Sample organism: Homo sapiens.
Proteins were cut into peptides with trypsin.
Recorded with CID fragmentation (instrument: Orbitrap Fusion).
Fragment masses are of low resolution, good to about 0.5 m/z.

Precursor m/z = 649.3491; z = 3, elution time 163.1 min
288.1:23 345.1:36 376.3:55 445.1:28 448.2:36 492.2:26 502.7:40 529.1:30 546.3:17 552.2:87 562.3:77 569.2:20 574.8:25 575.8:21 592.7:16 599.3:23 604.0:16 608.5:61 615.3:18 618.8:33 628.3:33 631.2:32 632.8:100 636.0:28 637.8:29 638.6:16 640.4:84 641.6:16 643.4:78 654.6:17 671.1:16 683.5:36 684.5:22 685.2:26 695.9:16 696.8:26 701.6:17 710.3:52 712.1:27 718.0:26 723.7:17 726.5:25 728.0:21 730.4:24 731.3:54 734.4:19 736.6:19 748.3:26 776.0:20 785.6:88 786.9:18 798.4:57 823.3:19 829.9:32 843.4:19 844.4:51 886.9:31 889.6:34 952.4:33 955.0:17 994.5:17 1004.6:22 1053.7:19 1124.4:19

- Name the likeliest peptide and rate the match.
  (+229.16)-DLPQDPVELAM(+15.99)FGLR
Chance of being right: 99%

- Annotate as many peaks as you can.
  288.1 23 y2
345.1 36 y3 or b1
376.3 55 none
445.1 28 none
448.2 36 none
492.2 26 y4
502.7 40 none
529.1 30 none
546.3 17 none
552.2 87 none
562.3 77 b8++
569.2 20 none
574.8 25 y10++
575.8 21 none
592.7 16 none
599.3 23 none
604.0 16 none
608.5 61 none
615.3 18 none
618.8 33 b9++
628.3 33 none
631.2 32 none
632.8 100 y11++
636.0 28 none
637.8 29 none
638.6 16 none
640.4 84 none
641.6 16 none
643.4 78 p-H2O+++
654.6 17 b10++
671.1 16 none
683.5 36 b4
684.5 22 none
685.2 26 none
695.9 16 none
696.8 26 y12++
701.6 17 none
710.3 52 y6
712.1 27 none
718.0 26 none
723.7 17 none
726.5 25 none
728.0 21 b11++
730.4 24 none
731.3 54 none
734.4 19 none
736.6 19 none
748.3 26 none
776.0 20 none
785.6 88 none
786.9 18 none
798.4 57 b5
823.3 19 y7
829.9 32 b13++
843.4 19 none
844.4 51 none
886.9 31 b14++
889.6 34 none
952.4 33 y8
955.0 17 none
994.5 17 b7
1004.6 22 none
1053.7 19 none
1124.4 19 none

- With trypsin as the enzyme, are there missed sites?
  The peptide contains none.

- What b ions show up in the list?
  b4, b5, b7, b8, b9, b10, b11, b13 and b14.

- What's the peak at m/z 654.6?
  m/z 654.6 is identified as b10++, representing the first 10 residues (DLPQDPVELA), charge 2+.